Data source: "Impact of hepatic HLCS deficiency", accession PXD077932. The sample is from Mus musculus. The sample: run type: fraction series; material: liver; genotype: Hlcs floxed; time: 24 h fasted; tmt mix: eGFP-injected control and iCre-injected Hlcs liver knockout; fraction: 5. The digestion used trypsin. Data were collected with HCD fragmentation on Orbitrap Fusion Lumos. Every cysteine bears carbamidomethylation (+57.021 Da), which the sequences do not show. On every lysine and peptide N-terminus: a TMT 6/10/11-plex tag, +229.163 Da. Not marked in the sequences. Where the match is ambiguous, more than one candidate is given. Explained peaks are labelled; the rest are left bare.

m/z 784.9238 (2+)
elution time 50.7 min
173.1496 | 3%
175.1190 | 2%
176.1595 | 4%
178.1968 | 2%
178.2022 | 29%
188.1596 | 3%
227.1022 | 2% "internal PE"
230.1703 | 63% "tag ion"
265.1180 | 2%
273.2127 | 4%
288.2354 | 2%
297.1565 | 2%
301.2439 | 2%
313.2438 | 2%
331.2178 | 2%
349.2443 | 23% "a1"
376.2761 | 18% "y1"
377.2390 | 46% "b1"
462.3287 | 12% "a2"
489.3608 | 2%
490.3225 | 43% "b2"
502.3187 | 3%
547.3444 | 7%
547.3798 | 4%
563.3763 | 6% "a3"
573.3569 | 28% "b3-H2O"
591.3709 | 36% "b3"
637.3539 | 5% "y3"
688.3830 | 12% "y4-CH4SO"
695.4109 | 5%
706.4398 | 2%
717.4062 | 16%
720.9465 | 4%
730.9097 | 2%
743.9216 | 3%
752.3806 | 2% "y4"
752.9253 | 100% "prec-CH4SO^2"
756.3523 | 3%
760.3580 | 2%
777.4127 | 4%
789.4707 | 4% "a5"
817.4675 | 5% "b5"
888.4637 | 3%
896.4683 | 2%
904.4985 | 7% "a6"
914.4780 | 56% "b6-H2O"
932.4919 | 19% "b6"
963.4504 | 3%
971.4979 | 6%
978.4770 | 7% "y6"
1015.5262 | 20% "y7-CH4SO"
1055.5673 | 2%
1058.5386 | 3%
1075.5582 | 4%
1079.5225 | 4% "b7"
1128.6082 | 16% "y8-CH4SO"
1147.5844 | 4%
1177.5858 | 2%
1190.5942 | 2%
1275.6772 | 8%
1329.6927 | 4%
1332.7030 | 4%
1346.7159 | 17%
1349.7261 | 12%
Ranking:
- FITPEDM[+15.9949]NK (99%)
Elemental formula: C64[13C]8H115N13[15N]2O21S | Share of listed intensity explained: 74% | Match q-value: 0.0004 | Protein: Heat shock 70 kDa protein 4L (Hspa4l, P48722) | Organism: Mus musculus | Precursor neutral mass: 1567.833 Da